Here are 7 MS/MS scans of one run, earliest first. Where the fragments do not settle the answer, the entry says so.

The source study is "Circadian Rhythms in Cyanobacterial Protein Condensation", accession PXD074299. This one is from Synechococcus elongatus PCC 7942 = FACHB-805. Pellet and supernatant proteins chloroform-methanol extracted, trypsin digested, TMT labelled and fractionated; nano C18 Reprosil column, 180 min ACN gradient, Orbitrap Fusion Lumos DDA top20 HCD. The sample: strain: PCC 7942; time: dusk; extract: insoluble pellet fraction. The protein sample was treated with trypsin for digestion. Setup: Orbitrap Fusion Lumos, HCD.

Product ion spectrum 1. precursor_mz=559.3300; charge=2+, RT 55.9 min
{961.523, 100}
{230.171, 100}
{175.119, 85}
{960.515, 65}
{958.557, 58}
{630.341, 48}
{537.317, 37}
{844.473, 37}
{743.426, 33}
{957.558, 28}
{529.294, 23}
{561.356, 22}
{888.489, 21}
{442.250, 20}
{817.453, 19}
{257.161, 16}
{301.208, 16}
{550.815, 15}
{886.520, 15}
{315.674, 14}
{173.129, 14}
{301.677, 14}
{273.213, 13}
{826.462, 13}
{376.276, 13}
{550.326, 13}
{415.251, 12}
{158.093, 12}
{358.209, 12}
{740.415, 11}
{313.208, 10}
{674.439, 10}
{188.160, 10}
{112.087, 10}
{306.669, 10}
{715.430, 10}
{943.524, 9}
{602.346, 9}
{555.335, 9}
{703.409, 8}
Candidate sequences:
1) [TMT6plex]-ANNTLTVR (high)
Marked peaks:
{961.523, 100} = n/a
{230.171, 100} = tag ion
{175.119, 85} = y1
{960.515, 65} = n/a
{958.557, 58} = n/a
{630.341, 48} = b4
{537.317, 37} = n/a
{844.473, 37} = b6
{743.426, 33} = b5
{957.558, 28} = n/a
{529.294, 23} = b3
{561.356, 22} = n/a
{888.489, 21} = n/a
{442.250, 20} = n/a
{817.453, 19} = y7
{257.161, 16} = y2-NH3
{301.208, 16} = b1
{550.815, 15} = precursor-NH3++
{886.520, 15} = n/a
{315.674, 14} = n/a
{173.129, 14} = n/a
{301.677, 14} = n/a
{273.213, 13} = a1
{826.462, 13} = b6-H2O
{376.276, 13} = n/a
{550.326, 13} = precursor-H2O++
{415.251, 12} = b2
{158.093, 12} = y1-NH3
{358.209, 12} = y3-NH3
{740.415, 11} = n/a
{313.208, 10} = n/a
{674.439, 10} = n/a
{188.160, 10} = n/a
{112.087, 10} = immonium R-NH3
{306.669, 10} = n/a
{715.430, 10} = a5
{943.524, 9} = n/a
{602.346, 9} = a4
{555.335, 9} = n/a
{703.409, 8} = y6

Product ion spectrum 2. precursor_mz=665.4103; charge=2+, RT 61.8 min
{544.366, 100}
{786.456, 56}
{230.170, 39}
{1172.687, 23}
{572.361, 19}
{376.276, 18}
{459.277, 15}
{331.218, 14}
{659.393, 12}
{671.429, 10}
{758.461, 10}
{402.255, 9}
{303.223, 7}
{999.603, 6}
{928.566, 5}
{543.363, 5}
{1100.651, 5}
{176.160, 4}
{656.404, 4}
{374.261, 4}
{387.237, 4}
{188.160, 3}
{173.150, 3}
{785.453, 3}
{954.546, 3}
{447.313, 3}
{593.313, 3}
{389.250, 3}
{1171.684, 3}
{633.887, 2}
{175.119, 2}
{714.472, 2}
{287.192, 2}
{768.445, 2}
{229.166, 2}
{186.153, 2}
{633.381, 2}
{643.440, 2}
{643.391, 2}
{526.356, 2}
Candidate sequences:
1) [TMT6plex]-TAGIVDPAK[TMT6plex] (high)
Marked peaks:
{544.366, 100} = y3
{786.456, 56} = b6
{230.170, 39} = tag ion
{1172.687, 23} = n/a
{572.361, 19} = b4
{376.276, 18} = y1
{459.277, 15} = b3
{331.218, 14} = b1
{659.393, 12} = y4
{671.429, 10} = b5
{758.461, 10} = y5
{402.255, 9} = b2
{303.223, 7} = a1
{999.603, 6} = y8
{928.566, 5} = y7
{543.363, 5} = n/a
{1100.651, 5} = n/a
{176.160, 4} = n/a
{656.404, 4} = precursor-H2O++
{374.261, 4} = a2
{387.237, 4} = n/a
{188.160, 3} = n/a
{173.150, 3} = n/a
{785.453, 3} = n/a
{954.546, 3} = b8
{447.313, 3} = y2
{593.313, 3} = n/a
{389.250, 3} = n/a
{1171.684, 3} = n/a
{633.887, 2} = n/a
{175.119, 2} = n/a
{714.472, 2} = n/a
{287.192, 2} = n/a
{768.445, 2} = b6-H2O
{229.166, 2} = n/a
{186.153, 2} = n/a
{633.381, 2} = n/a
{643.440, 2} = a5
{643.391, 2} = n/a
{526.356, 2} = y3-H2O

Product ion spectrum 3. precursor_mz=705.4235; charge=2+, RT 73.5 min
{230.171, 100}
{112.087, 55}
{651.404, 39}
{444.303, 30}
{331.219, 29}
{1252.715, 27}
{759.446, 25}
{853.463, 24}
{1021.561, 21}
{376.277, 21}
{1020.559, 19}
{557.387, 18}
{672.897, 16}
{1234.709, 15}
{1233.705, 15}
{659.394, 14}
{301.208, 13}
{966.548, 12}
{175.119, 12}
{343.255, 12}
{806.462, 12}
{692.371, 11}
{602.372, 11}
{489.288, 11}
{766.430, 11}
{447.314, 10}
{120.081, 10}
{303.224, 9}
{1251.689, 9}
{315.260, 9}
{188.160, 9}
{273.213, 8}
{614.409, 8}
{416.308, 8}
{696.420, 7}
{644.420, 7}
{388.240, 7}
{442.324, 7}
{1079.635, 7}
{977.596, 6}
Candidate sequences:
1) [TMT6plex]-TLISN[Deamidated]GFAK[TMT6plex] (high)
Marked peaks:
{230.171, 100} = tag ion
{112.087, 55} = n/a
{651.404, 39} = y4
{444.303, 30} = b2
{331.219, 29} = b1
{1252.715, 27} = n/a
{759.446, 25} = b5
{853.463, 24} = y6
{1021.561, 21} = n/a
{376.277, 21} = y1
{1020.559, 19} = n/a
{557.387, 18} = b3
{672.897, 16} = n/a
{1234.709, 15} = n/a
{1233.705, 15} = n/a
{659.394, 14} = n/a
{301.208, 13} = n/a
{966.548, 12} = y7
{175.119, 12} = n/a
{343.255, 12} = n/a
{806.462, 12} = n/a
{692.371, 11} = n/a
{602.372, 11} = n/a
{489.288, 11} = n/a
{766.430, 11} = y5
{447.314, 10} = y2
{120.081, 10} = immonium F
{303.224, 9} = a1
{1251.689, 9} = n/a
{315.260, 9} = n/a
{188.160, 9} = n/a
{273.213, 8} = n/a
{614.409, 8} = n/a
{416.308, 8} = a2
{696.420, 7} = precursor-H2O++
{644.420, 7} = b4
{388.240, 7} = n/a
{442.324, 7} = n/a
{1079.635, 7} = y8
{977.596, 6} = n/a

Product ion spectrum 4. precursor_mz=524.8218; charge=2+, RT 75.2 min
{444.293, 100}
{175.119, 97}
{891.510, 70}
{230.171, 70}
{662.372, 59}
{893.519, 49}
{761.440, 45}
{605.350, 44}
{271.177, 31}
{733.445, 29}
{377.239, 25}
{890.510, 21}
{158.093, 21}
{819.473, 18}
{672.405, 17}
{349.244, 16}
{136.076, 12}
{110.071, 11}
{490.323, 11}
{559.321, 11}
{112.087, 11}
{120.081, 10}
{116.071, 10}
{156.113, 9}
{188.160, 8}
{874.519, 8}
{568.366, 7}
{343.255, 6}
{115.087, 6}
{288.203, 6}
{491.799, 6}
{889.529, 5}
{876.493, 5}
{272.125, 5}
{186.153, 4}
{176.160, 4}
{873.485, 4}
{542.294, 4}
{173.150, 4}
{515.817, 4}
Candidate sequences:
1) [TMT6plex]-FIN[Deamidated]GVLR (high)
Marked peaks:
{444.293, 100} = y4
{175.119, 97} = y1
{891.510, 70} = n/a
{230.171, 70} = tag ion
{662.372, 59} = b4
{893.519, 49} = n/a
{761.440, 45} = b5
{605.350, 44} = b3
{271.177, 31} = y2-NH3
{733.445, 29} = a5
{377.239, 25} = b1
{890.510, 21} = n/a
{158.093, 21} = y1-NH3
{819.473, 18} = n/a
{672.405, 17} = y6
{349.244, 16} = a1
{136.076, 12} = n/a
{110.071, 11} = n/a
{490.323, 11} = b2
{559.321, 11} = y5
{112.087, 11} = immonium R-NH3
{120.081, 10} = immonium F
{116.071, 10} = n/a
{156.113, 9} = n/a
{188.160, 8} = n/a
{874.519, 8} = b6
{568.366, 7} = n/a
{343.255, 6} = n/a
{115.087, 6} = n/a
{288.203, 6} = y2
{491.799, 6} = n/a
{889.529, 5} = n/a
{876.493, 5} = n/a
{272.125, 5} = int N[Deamidated]GV
{186.153, 4} = n/a
{176.160, 4} = n/a
{873.485, 4} = n/a
{542.294, 4} = y5-NH3
{173.150, 4} = n/a
{515.817, 4} = precursor-H2O++

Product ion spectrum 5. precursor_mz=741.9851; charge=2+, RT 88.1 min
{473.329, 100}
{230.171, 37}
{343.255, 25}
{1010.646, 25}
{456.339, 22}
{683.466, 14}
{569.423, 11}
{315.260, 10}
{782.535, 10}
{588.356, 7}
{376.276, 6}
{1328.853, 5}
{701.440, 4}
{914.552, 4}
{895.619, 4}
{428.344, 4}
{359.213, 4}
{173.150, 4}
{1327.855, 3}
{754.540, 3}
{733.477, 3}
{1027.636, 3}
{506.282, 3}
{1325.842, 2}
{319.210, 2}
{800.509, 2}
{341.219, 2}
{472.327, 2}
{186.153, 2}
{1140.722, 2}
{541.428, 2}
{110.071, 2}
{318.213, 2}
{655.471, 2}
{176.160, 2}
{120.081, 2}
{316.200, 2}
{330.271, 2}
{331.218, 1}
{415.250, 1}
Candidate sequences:
1) [TMT6plex]-LLLNVIDPK[TMT6plex] (high)
Marked peaks:
{473.329, 100} = y2
{230.171, 37} = tag ion
{343.255, 25} = b1
{1010.646, 25} = b7
{456.339, 22} = b2
{683.466, 14} = b4
{569.423, 11} = b3
{315.260, 10} = a1
{782.535, 10} = b5
{588.356, 7} = y3
{376.276, 6} = y1
{1328.853, 5} = n/a
{701.440, 4} = y4
{914.552, 4} = y6
{895.619, 4} = b6
{428.344, 4} = a2
{359.213, 4} = n/a
{173.150, 4} = n/a
{1327.855, 3} = n/a
{754.540, 3} = a5
{733.477, 3} = precursor-NH3++
{1027.636, 3} = y7
{506.282, 3} = n/a
{1325.842, 2} = n/a
{319.210, 2} = n/a
{800.509, 2} = y5
{341.219, 2} = int LLN
{472.327, 2} = n/a
{186.153, 2} = n/a
{1140.722, 2} = y8
{541.428, 2} = a3
{110.071, 2} = n/a
{318.213, 2} = n/a
{655.471, 2} = a4
{176.160, 2} = n/a
{120.081, 2} = n/a
{316.200, 2} = n/a
{330.271, 2} = n/a
{331.218, 1} = n/a
{415.250, 1} = n/a

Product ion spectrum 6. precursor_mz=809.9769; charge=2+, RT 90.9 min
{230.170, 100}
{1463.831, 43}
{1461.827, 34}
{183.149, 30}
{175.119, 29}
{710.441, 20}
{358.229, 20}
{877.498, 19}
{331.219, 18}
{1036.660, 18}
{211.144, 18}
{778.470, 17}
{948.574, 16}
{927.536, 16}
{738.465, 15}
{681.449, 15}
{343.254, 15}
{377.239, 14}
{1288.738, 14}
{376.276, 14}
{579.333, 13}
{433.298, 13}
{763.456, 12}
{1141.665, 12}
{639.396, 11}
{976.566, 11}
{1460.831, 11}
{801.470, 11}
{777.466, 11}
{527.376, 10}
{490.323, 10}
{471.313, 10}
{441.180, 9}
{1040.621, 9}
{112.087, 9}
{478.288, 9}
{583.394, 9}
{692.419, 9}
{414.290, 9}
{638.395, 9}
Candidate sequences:
1) [TMT6plex]-TFTIANVIAQVGR (high)
Marked peaks:
{230.170, 100} = tag ion
{1463.831, 43} = n/a
{1461.827, 34} = n/a
{183.149, 30} = n/a
{175.119, 29} = y1
{710.441, 20} = n/a
{358.229, 20} = n/a
{877.498, 19} = b6
{331.219, 18} = b1
{1036.660, 18} = n/a
{211.144, 18} = n/a
{778.470, 17} = n/a
{948.574, 16} = a7
{927.536, 16} = y9
{738.465, 15} = n/a
{681.449, 15} = n/a
{343.254, 15} = n/a
{377.239, 14} = n/a
{1288.738, 14} = b10
{376.276, 14} = n/a
{579.333, 13} = b3
{433.298, 13} = n/a
{763.456, 12} = b5
{1141.665, 12} = y11
{639.396, 11} = n/a
{976.566, 11} = b7
{1460.831, 11} = n/a
{801.470, 11} = precursor-NH3++
{777.466, 11} = n/a
{527.376, 10} = n/a
{490.323, 10} = n/a
{471.313, 10} = n/a
{441.180, 9} = n/a
{1040.621, 9} = y10
{112.087, 9} = immonium R-NH3
{478.288, 9} = b2
{583.394, 9} = n/a
{692.419, 9} = b4
{414.290, 9} = n/a
{638.395, 9} = n/a

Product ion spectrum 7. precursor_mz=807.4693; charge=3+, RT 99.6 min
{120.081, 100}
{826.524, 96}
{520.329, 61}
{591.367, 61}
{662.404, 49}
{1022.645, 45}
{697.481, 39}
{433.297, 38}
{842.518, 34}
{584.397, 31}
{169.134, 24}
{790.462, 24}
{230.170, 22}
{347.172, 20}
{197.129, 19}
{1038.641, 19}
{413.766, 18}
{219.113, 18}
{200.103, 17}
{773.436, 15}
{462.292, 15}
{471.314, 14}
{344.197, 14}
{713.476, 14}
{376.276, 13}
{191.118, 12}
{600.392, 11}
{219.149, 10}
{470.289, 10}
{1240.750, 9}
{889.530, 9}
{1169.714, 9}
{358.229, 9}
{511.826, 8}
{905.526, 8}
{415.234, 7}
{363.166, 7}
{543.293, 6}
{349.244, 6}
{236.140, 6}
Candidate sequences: none found